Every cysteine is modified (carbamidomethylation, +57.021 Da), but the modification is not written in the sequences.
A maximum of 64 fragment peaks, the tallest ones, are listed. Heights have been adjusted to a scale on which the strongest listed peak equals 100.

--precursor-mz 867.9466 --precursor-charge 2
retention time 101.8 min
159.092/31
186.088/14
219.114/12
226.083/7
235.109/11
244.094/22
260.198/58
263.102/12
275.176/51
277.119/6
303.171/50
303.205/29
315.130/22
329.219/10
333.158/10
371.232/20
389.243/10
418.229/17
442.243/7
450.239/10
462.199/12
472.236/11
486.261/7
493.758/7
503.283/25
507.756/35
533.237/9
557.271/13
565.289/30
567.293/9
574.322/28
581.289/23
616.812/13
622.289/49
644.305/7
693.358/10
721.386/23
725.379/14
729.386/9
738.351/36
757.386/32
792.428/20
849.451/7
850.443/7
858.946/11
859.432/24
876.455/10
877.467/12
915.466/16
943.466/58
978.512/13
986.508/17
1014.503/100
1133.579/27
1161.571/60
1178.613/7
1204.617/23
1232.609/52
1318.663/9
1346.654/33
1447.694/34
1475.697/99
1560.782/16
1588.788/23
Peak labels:
W immonium 159.092
internal-AN 186.088
internal-AF 219.114
internal-NE-H2O 226.083
internal-NE 244.094
y2 260.198
internal-ANE 315.130
internal-FAN 333.158
y3-H2O 371.232
y3 389.243
b4 442.243
internal-FANE 462.199
b8++ 472.236
y4-NH3 486.261
y4 503.283
b9++ 507.756
b5 557.271
y5 574.322
b10++ 581.289
b11++ 616.812
b6 644.305
y6 721.386
y12++ 725.379
a7 729.386
b13++ 738.351
b7 757.386
y7 792.428
precursor-H2O++ 858.946
precursor-NH3++ 859.432
a8 915.466
b8 943.466
y8 978.512
a9 986.508
b9 1014.503
a10 1133.579
b10 1161.571
y10 1178.613
a11 1204.617
b11 1232.609
a12 1318.663
b12 1346.654
a13 1447.694
b13 1475.697
a14 1560.782
b14 1588.788
Top hit: GIDRDSLWAFANEIK
Assignment confidence: 99%
Calculated monoisotopic mass: 1733.8737 Da
Intensity explained: 77%
Backbone bonds with an ion: 12 of 14
Measured neutral mass: 1733.879 Da
Residues the ladder does not order: G1-D3

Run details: Derived from Bombyx mori. The sample: material: whole animal; time: pupa, day 3 post-pupation; stage: pupa. The protease used was trypsin. MS instrument: Orbitrap Exploris 480 | fragmentation: HCD.